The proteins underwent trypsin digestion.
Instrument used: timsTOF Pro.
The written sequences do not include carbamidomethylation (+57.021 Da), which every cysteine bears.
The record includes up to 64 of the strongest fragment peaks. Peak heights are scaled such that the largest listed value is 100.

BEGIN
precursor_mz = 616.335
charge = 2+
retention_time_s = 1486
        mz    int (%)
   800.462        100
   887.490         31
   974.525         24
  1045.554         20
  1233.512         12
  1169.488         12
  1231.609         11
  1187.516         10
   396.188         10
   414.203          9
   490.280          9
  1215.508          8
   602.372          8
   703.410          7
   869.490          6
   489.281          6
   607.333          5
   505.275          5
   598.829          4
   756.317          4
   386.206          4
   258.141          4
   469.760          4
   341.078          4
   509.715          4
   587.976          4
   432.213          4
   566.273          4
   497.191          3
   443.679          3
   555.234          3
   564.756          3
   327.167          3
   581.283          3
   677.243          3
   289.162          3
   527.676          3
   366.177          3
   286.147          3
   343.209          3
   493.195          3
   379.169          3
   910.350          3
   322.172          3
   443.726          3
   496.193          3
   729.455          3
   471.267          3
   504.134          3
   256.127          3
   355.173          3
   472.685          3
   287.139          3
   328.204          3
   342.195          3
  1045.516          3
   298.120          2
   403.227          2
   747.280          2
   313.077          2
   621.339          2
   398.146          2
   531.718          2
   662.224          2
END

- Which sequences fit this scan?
  SVASSPTLTVNR
Certainty: 99%

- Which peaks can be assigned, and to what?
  {"b_3": 258.141, "y_2": 289.162, "b_4-H2O": 327.167, "y_6-H2O 2+": 343.209, "b_5-H2O": 414.203, "b_5": 432.213, "y_4-H2O": 471.267, "y_4": 489.281, "y_5": 602.372, "p-H2O 2+": 607.333, "y_6": 703.410, "y_7": 800.462, "y_8-H2O": 869.490, "y_8": 887.490, "y_9": 974.525, "y_10": 1045.554}

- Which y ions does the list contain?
  y2, y4, y5, y6, y7, y8, y9 and y10.

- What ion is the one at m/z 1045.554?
  It is y_10 at m/z 1045.554: the last 10 residues (ASSPTLTVNR), charge 1+.

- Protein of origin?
  TonB-dependent outer membrane receptor (CCNA_02792, A0A0H3CBJ1), residues 466 to 477.